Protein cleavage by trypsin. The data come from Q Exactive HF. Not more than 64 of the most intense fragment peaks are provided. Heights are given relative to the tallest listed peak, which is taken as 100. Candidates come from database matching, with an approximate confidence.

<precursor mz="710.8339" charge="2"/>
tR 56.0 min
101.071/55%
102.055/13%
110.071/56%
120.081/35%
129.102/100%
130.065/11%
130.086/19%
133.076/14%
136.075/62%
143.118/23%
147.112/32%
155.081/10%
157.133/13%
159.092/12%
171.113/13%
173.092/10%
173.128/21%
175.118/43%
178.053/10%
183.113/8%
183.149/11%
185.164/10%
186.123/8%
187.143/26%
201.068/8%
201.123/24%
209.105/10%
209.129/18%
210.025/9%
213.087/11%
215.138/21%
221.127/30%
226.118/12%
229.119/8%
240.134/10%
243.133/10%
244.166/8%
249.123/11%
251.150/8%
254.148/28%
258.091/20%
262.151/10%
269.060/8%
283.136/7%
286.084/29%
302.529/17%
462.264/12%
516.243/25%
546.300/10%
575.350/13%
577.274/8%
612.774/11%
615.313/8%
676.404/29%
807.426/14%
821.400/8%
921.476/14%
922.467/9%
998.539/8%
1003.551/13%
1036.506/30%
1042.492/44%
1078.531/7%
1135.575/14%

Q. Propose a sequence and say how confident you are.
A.
1. GC[+125.0477]VDNMTLTVSR [99%]

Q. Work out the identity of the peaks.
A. 175.12 (y1), 258.09 (a2), 262.15 (y2), 286.08 (b2), 462.26 (y4), 575.35 (y5), 676.40 (y6), 807.43 (y7), 921.48 (y8), 1036.51 (y9), 1135.58 (y10)

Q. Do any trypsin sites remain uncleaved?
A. No, none.

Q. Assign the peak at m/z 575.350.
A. The signal at m/z 575.350 corresponds to y5, namely the last 5 residues (LTVSR), charge 1+.